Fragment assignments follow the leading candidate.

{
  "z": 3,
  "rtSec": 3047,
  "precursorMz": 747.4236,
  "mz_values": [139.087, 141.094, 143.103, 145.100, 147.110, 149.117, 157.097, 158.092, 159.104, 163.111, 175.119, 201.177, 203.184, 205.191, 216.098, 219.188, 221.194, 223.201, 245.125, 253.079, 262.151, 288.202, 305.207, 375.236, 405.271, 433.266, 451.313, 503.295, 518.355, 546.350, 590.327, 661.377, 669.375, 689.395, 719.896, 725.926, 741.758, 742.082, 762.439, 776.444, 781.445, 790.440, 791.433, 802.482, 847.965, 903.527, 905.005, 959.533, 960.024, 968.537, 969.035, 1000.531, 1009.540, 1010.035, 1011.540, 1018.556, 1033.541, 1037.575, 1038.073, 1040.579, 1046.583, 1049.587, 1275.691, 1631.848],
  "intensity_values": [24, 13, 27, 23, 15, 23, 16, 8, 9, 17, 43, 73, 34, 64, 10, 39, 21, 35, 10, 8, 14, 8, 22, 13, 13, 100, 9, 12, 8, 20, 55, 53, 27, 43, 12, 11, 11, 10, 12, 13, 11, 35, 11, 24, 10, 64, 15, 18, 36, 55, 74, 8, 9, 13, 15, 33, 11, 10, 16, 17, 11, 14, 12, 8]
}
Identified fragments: 158.092: y1-NH3 | 175.119: y1 | 216.098: internal SQ | 245.125: y2-NH3 | 262.151: y2 | 375.236: y3 | 405.271: a1 | 433.266: b1 | 503.295: y4 | 518.355: a2 | 546.350: b2 | 590.327: y5 | 661.377: b3 | 669.375: b6++ | 689.395: y6 | 719.896: b7++ | 725.926: y10++ | 741.758: precursor-NH3+++ | 776.444: b8++ | 781.445: y11-H2O++ | 802.482: y7 | 847.965: y12++ | 903.527: y8 | 1000.531: y9-H2O | 1018.556: y9
Ranking:
1. (itraq8)-QLDEK(itraq8)DTLVSQLSR, very strong
Theoretical neutral mass: 2239.2633 Da
Error: -6.4 ppm
Matched intensity: 42%
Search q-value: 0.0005
Observed mass: 2239.249 Da
Order not shown by the fragments: none

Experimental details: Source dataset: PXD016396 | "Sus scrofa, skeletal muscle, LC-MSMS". Sampled organism(s): Sus scrofa domesticus. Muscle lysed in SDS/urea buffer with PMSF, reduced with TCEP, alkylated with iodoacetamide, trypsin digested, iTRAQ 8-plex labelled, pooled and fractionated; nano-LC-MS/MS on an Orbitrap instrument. Experimental condition: run type: fraction series; strain: Duroc x Landrace x Large White crossbred; material: longissimus dorsi skeletal muscle; multiplexed diets: control (1.31% lysine), lysine deficiency (0.83% lysine), lysine rescue, pooled reference; fraction: 14. The protein sample was treated with trypsin for digestion. These are HCD spectra acquired on Orbitrap Fusion.